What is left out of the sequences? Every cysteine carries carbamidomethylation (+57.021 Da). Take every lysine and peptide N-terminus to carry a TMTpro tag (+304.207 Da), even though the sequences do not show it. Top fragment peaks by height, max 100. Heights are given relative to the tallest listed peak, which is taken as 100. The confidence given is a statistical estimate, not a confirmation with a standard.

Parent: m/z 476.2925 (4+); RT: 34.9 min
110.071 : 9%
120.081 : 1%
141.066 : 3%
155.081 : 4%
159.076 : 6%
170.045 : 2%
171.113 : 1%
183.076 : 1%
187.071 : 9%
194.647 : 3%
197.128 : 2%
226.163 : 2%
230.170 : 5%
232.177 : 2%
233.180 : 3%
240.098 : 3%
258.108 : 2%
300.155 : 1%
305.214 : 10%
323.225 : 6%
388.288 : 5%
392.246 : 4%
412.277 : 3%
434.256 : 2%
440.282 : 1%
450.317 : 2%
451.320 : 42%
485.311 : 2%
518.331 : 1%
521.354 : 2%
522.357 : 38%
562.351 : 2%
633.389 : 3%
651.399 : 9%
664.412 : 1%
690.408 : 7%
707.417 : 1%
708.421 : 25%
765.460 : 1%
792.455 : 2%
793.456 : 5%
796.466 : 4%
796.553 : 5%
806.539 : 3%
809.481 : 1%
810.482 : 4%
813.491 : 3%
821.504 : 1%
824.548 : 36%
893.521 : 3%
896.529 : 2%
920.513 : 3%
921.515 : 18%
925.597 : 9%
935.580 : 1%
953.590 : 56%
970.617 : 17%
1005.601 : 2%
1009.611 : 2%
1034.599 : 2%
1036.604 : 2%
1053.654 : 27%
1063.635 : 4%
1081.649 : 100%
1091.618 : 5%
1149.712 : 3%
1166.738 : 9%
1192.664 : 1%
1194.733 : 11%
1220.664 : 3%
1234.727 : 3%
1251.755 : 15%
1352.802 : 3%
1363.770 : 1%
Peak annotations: y1 +K (451.320), y1++ (226.163), y2 +A (522.357), y3 +E (651.399), y4 +G (708.421), y5 +I (821.504), b1 +S (392.246), b2 +K (824.548), b3 +E (953.590), b4 +Q (1081.649), b5 +I (1194.733), b6 +G (1251.755), y3-H2O (633.389), y4-H2O (690.408), b2-H2O (806.539), b3-H2O (935.580), b4-H2O (1063.635), b6-NH3 (1234.727), b7-NH3 (1363.770), a2 (796.553), a3 (925.597), a4 (1053.654), a5 (1166.738), int. GE-CO (159.076), int. IG (171.113), int. GE (187.071), int. EQ-H2O (240.098), int. EQ (258.108), int. IGE (300.155), int. KE (562.351), cleaved tag (305.214)
Peptide matches:
1. SKEQIGEAK (high, 99%)
Modifications: only the fixed ones
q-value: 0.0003

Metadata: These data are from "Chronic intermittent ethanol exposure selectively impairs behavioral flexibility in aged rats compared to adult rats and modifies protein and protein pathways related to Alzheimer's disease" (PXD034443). Species of origin: Rattus norvegicus. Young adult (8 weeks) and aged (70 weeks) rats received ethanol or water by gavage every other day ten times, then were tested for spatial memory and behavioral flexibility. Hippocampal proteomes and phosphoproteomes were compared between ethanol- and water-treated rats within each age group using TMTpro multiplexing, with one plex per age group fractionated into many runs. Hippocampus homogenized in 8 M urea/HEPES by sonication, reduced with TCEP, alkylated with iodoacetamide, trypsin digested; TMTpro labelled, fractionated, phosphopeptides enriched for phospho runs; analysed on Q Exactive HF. Conditions of this sample: material: hippocampus; time: aged (70 weeks old at start); tmt mix: ethanol gavage and water gavage rats; fraction: 17. Digestion enzyme: trypsin. Measurements were performed with Q Exactive HF as the instrument.